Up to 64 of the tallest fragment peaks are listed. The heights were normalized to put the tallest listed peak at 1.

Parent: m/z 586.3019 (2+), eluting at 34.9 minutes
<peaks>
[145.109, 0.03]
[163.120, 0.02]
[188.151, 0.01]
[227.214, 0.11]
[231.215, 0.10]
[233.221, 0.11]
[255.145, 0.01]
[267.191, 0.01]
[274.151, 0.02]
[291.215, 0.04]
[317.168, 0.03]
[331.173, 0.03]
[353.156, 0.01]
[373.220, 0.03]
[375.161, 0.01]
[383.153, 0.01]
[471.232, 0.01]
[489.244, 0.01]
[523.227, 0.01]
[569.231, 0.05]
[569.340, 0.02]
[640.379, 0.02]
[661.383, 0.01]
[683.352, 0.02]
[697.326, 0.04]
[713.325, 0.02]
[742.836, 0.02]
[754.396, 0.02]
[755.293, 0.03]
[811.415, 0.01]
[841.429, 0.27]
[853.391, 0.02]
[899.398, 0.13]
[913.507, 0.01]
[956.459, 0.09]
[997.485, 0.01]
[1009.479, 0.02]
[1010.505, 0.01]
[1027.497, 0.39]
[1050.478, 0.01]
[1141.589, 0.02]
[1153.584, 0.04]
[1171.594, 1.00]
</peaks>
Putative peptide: no peptide assigned

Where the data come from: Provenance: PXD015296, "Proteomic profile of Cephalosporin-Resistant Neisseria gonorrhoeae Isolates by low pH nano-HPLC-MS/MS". The sample analysed here came from Neisseria gonorrhoeae. Cells grown 20 h on GC agar, lysed in urea/SDS with sonication, reduced, alkylated, acetone-precipitated, trypsin-digested, iTRAQ 4plex labelled and pooled; high-pH RP fractionation into 12 fractions; nano-LC C18 on Q Exactive. Sample details: material: cells; medium: GC agar; time: 20 h growth; extract: whole-cell lysate, tryptic peptides; itraq channels: reference strain ATCC 49226 (114) and three cephalosporin-resistant clinical isolates (115, 116, 117). Proteins were subjected to digestion with trypsin. Measured on Q Exactive.